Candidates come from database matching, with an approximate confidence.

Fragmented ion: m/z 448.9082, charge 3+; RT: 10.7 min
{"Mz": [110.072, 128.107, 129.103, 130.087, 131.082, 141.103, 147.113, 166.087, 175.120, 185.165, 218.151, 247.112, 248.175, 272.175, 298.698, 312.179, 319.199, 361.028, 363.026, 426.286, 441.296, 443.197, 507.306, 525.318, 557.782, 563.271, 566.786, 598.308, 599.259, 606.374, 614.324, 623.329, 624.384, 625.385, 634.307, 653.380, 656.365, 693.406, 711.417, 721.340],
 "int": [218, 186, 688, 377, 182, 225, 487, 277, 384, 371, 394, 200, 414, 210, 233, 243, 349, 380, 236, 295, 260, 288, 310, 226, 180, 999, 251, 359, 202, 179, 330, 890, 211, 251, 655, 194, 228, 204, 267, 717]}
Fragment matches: y1 +K at 147.113, y2 +A at 218.151, y3 +T at 319.199, y5 +DE at 563.271, y6 +A at 634.307, y7 +S at 721.340, y11²⁺ at 566.786, y12²⁺ +L at 623.329, b4 at 426.286, b6 +PT at 624.384, b7 +S at 711.417, y1-H2O at 129.103, y1-NH3 at 130.087, y11-H2O²⁺ at 557.782, y12-H2O²⁺ at 614.324, b6-H2O at 606.374, b7-H2O at 693.406, a2 at 185.165
Candidate: VLRGPTSADETAK (99%)
Mods: none; Calculated mass: 1343.7045 Da; Backbone bonds with an ion: 9 of 12; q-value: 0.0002; Protein: tRNA (guanine(27)-N(2))-dimethyltransferase (TRMT1L, Q7Z2T5); Position in protein: 468-480; Organism: Homo sapiens; Neutral mass: 1343.703 Da; Stretches of unproven order: R3-G4, P5-T6, D9-E10

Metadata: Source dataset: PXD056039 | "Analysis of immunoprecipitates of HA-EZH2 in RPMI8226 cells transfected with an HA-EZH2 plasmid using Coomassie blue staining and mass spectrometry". The sample originates from Homo sapiens. Recorded for this sample: strain: RPMI8226; material: myeloma cell line immunoprecipitate; genotype: transfected with HA-EZH2 plasmid; treatment: anti-HA immunoprecipitation (bait HA-EZH2); extract: anti-HA immunoprecipitate, SDS-PAGE gel band, trypsin digest. Digestion protease: trypsin. Tandem mass spectra were obtained on LTQ Orbitrap by means of HCD fragmentation.